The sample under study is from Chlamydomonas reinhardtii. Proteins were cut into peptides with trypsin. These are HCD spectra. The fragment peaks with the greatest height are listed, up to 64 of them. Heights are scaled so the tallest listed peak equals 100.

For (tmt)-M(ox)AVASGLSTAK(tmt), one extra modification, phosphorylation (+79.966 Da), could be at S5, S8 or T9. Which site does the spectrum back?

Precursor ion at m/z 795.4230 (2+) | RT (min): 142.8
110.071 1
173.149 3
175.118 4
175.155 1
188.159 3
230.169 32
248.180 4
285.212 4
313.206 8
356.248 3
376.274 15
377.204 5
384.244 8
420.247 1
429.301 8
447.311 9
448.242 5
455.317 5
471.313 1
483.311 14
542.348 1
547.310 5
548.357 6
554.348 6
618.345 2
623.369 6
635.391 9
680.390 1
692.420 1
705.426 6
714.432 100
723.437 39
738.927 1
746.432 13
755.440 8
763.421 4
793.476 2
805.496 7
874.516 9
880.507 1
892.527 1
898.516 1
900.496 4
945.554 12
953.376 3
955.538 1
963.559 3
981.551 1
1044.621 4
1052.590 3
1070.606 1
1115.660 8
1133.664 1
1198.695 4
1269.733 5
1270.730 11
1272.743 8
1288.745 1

Localized to S5: (tmt)-M(ox)AVAS(ph)GLSTAK(tmt). Evidence: y4 at 635.391 and y6 at 805.496. Fits S5. Does not fit S8. Agreement with y3 at 548.357, y4 at 635.391 and y6 at 805.496 is found for S5 but not for T9.

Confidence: confident
Fragment annotation: y1 +K(tmt) at 376.274, y2 +A at 447.311, y3 +T at 548.357, y4 +S at 635.391, y6 +GL at 805.496, b1 +(tmt)-M(ox) at 377.204, b2 +A at 448.242, b3 +V at 547.310, b4 +A at 618.345, y2-H2O at 429.301, y7-H3PO4 at 874.516, y8-H3PO4 at 945.554, y9-H3PO4 at 1044.621, y10-H3PO4 at 1115.660, b2-CH4SO at 384.244, b3-CH4SO at 483.311, b4-CH4SO at 554.348, a2 at 420.247, p-H3PO4++ at 746.432, p-CH4SO++ at 763.421, intact tag at 230.169